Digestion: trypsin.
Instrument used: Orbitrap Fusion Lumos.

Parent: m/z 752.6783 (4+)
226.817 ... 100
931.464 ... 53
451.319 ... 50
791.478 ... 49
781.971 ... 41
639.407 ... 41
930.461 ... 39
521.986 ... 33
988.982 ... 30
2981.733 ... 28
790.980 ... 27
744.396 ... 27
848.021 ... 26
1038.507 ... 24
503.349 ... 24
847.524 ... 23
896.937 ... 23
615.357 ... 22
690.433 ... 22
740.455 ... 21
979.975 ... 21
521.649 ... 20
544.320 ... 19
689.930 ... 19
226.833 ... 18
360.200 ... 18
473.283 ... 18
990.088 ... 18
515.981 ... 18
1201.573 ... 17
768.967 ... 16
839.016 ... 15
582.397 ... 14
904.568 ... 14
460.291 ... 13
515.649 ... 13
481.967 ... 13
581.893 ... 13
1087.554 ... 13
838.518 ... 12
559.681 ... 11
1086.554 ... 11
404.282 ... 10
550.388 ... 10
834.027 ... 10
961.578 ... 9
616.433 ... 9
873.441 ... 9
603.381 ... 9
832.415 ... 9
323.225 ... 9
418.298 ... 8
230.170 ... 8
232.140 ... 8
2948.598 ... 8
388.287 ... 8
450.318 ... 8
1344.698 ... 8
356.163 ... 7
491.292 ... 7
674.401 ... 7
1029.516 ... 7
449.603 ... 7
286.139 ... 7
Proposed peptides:
- (tmtpro)-VVINK(tmtpro)DTTTIIDGVGEEAAIQGR [99%]
Modified residues: a TMTpro tag on the N-terminus and a TMTpro tag on K5 | Formula: C118[13C]14H225N31[15N]4O43 | Theoretical neutral mass: 3006.6847 Da | Bond coverage: 20 of 22 | Observed mass: 3006.684 Da
Peaks accounted for: 232.140 -> y2, 286.139 -> int IDG, 360.200 -> y3, 404.282 -> b1, 473.283 -> y4, 503.349 -> b2, 544.320 -> y5, 581.893 -> b5++, 582.397 -> b5++ iso1, 615.357 -> y6, 616.433 -> b3, 639.407 -> b6++, 689.930 -> b7++, 690.433 -> b7++ iso1, 740.455 -> b8++, 744.396 -> y7, 781.971 -> b9-H2O++, 790.980 -> b9++, 791.478 -> b9++ iso1, 838.518 -> b10-H2O++, 839.016 -> b10-NH3++, 847.524 -> b10++, 848.021 -> b10++ iso1, 873.441 -> y8, 930.461 -> y9, 961.578 -> b12++, 990.088 -> b13++, 1086.554 -> y11, 1087.554 -> y11 iso1, 1201.573 -> y12